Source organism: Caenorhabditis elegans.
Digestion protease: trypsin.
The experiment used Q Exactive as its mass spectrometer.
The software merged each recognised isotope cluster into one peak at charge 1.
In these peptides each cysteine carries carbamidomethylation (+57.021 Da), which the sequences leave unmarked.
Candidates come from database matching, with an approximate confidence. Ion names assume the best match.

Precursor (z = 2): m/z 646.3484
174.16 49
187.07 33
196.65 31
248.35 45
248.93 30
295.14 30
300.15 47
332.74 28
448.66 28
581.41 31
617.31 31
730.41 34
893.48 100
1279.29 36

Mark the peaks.
730.41 [y6], 893.48 [y7], 187.07 [b2], 300.15 [b3]

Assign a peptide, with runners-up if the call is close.
EGLVYLLENNK [0.99]

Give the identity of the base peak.
m/z 893.48: y7, the last 7 residues (YLLENNK), charge 1+.

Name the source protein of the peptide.
Transcriptional repressor NF-X1 homolog (nfx-1, Q18034), residues 222 to 232.

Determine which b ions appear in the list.
b2 and b3.